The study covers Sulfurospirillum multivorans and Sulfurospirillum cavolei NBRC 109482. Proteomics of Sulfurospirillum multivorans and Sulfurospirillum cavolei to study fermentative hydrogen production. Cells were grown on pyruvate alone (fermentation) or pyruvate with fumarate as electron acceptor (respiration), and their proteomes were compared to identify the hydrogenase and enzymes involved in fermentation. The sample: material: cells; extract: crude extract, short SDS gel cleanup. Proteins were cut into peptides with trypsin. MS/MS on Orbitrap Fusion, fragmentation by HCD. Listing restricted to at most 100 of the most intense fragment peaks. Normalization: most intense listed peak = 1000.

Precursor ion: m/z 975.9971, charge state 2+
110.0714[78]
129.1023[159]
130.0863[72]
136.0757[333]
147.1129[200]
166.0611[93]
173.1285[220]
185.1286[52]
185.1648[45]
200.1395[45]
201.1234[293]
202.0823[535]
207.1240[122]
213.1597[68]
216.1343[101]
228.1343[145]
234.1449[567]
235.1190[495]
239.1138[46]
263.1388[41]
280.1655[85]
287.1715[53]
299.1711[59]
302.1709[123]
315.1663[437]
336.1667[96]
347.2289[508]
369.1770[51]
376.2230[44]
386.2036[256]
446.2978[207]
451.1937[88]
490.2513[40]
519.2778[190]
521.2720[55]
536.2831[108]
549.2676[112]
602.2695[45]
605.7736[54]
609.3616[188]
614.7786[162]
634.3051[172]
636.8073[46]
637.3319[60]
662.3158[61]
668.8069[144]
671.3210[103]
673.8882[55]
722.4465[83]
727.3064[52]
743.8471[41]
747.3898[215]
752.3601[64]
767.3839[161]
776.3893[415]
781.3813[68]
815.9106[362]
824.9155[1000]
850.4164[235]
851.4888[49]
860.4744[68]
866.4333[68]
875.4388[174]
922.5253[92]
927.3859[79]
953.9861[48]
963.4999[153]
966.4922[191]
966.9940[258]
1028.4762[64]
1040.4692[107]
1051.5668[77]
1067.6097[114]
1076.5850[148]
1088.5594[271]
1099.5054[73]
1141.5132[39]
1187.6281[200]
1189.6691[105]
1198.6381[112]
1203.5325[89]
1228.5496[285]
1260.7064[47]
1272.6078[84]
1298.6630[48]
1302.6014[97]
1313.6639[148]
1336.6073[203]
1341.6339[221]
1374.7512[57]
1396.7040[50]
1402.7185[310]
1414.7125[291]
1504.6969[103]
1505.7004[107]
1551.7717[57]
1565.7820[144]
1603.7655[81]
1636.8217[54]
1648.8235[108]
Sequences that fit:
1) SNIAYSQVNNILDGDISK (confidence 99%)
PTMs: none; Chemical formula: C83H135N23O31; Precursor mass error: +5.2 ppm; Intensity explained: 36%; Backbone bonds with an ion: 13 of 17; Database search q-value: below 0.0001; Order not fixed by the main ion series: S1-N2, S6-Q7, G14-D15
Fragment annotation: 147.1129 (y1); 234.1449 (y2); 347.2289 (y3); 519.2778 (y5); 634.3051 (y6); 747.3898 (y7); 860.4744 (y8); 1088.5594 (y10); 1187.6281 (y11); 1402.7185 (y13); 1565.7820 (y14); 1636.8217 (y15); 202.0823 (b2); 315.1663 (b3); 386.2036 (b4); 549.2676 (b5); 129.1023 (y1-H2O); 130.0863 (y1-NH3); 216.1343 (y2-H2O); 1298.6630 (y12-NH3); 369.1770 (b4-NH3); 287.1715 (a3); 521.2720 (a5); 966.9940 (parent-H2O++); 299.1711 (internal NIA); 136.0757 (immonium Y)
Further peaks fit a co-eluting peptide: SITPHTDFEAEIYVLSK, 2+, precursor 975.50. Ions: 201.1234 (b2); 302.1709 (b3); 446.2978 (y4); 536.2831 (b5); 609.3616 (y5); 637.3319 (b6); 722.4465 (y6); 752.3601 (b7); 851.4888 (y7); 922.5253 (y8); 1028.4762 (b9); 1051.5668 (y9); 1099.5054 (b10); 1198.6381 (y10); 1228.5496 (b11); 1313.6639 (y11); 1341.6339 (b12); 1414.7125 (y12); 1504.6969 (b13); 1551.7717 (y13); 1603.7655 (b14); 1648.8235 (y14)